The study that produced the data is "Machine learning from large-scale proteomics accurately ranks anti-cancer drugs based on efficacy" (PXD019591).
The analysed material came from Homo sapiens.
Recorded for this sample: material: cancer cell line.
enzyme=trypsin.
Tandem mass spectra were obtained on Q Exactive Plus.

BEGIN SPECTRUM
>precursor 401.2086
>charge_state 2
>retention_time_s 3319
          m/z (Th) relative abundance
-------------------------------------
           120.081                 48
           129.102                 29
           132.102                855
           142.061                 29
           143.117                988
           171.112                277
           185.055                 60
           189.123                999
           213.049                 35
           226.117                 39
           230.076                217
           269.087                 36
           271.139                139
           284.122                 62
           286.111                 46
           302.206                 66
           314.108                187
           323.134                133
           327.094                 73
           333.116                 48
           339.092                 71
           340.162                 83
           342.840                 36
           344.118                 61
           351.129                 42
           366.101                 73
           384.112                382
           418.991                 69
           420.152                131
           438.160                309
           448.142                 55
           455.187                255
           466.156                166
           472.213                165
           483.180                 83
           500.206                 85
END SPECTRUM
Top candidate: DNNGVIGL (prob. 98%)
PTMs: none; Molecular formula: C33H56N10O13; Calculated monoisotopic mass: 800.4028 Da; Precursor mass error: -0.2 ppm; Bond coverage: 5 of 7; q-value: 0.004; Source protein: Regulator of chromosome condensation (RCC1, P18754); Protein's organism: Homo sapiens; Precursor neutral mass: 800.403 Da; Specificity: one end was not made by the enzyme; Residues whose order the peaks leave open: D1-N2, G4-V5
Identified fragments: 132.10 -> y1, 189.12 -> y2, 302.21 -> y3, 230.08 -> b2, 344.12 -> b3, 500.21 -> b5, 171.11 -> y2-H2O, 213.05 -> b2-NH3, 327.09 -> b3-NH3, 384.11 -> b4-NH3, 483.18 -> b5-NH3, 472.21 -> a5, 271.14 -> int. NGV, 286.11 -> int. NNG